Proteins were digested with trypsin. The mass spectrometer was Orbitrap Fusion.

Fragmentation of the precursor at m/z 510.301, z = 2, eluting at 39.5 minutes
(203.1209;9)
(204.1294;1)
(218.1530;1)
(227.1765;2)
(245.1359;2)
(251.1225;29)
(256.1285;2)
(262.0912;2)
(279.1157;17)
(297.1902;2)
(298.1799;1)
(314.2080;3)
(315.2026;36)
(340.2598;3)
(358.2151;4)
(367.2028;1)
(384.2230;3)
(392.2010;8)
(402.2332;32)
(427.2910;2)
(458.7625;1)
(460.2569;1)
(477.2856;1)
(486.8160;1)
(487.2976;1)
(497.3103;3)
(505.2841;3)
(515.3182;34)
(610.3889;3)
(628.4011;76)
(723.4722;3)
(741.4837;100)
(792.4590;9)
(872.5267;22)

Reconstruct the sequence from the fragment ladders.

The precursor at m/z 510.301 with charge 2+ has a neutral mass of 1018.587 Da.

y fragments, read from the C-terminus, starting with one water and one proton (19.018):
y? 315.2026: +296.1848 = a gap that this step does not resolve
y? 402.2332: +87.0306 = S
y? 515.3182: +113.0850 = L/I
y? 628.4011: +113.0829 = L/I
y? 741.4837: +113.0826 = L/I
y? 872.5267: +131.0430 = M
The last y ion falls 147.07 short of MH+, which corresponds to F

The b series is read from the N-terminus and starts from a proton (1.007):
b2 279.1157: +278.1084 = a gap, perhaps D + Y, or F + M
b3 392.2010: +113.0853 = L/I
b4 505.2841: +113.0831 = L/I

So far the sequence reads FMLLLS[296.1848], with masses in place of the unread parts. L is written for L/I.

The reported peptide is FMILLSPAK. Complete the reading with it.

PAK accounts for the 296.1848 gap (calc. 296.185).
Calculated mass 1018.589 Da; observed 1018.587 Da.

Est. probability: 0.99
Ion assignments: {"y7": 741.4837, "y6": 628.4011, "y3": 315.2026, "y5": 515.3182, "y4": 402.2332, "a2": 251.1225, "y8": 872.5267, "b2": 279.1157, "b3": 392.2010, "internal-MIL": 358.2151, "internal-LLS": 314.2080, "y7-H2O": 723.4722, "y4-H2O": 384.2230, "internal-ILL": 340.2598, "y6-H2O": 610.3889, "b4": 505.2841, "y5-H2O": 497.3103, "y3-H2O": 297.1902, "internal-IL": 227.1765, "internal-SPA": 256.1285, "internal-ILLS": 427.2910, "a4": 477.2856}